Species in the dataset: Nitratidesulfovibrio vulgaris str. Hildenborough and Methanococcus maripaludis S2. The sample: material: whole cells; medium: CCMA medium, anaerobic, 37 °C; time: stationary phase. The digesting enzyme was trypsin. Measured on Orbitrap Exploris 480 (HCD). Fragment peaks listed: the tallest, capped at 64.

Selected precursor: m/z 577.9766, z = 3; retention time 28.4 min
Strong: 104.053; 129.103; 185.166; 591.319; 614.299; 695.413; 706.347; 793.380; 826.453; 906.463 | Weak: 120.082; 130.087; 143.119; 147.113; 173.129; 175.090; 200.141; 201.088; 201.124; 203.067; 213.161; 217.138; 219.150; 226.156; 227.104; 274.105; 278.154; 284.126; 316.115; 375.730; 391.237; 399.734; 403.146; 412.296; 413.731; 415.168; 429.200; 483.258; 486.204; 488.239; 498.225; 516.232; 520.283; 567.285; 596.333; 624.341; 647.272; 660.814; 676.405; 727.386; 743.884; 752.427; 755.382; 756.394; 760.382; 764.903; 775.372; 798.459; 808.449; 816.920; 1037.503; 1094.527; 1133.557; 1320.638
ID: VIKAPEGMLSDAEIMK
How sure: 99%
PTMs: none | Elemental formula: C75H130N18O24S2 | Calculated monoisotopic mass: 1730.8947 Da | Intensity explained: 75% | From protein: Tungsten-containing formylmethanofuran dehydrogenase 2 subunit B (fwdB, Q6LWL8) | Species: Methanococcus maripaludis | Measured neutral mass: 1730.908 Da
Fragment assignments: 104.053 -> imm(M), 129.103 -> y1-18, 130.087 -> y1-17, 147.113 -> y1, 173.129 -> int(LS-28), 185.166 -> a2, 200.141 -> int(KA), 201.088 -> int(AE), 201.124 -> int(LS), 203.067 -> int(SD), 213.161 -> b2, 227.104 -> int(PE), 274.105 -> int(SDA), 278.154 -> y2, 284.126 -> int(PEG), 316.115 -> int(DAE), 391.237 -> y3, 403.146 -> int(SDAE), 412.296 -> b4, 413.731 -> b8^2+, 415.168 -> int(PEGM), 429.200 -> int(DAEI), 520.283 -> y4, 591.319 -> y5, 660.814 -> y12^2+, 695.413 -> b7, 706.347 -> y6, 760.382 -> y14^2+, 775.372 -> y7-18, 793.380 -> y7, 798.459 -> a8, 808.449 -> b8-18, 816.920 -> y15^2+, 826.453 -> b8, 906.463 -> y8, 1037.503 -> y9, 1094.527 -> y10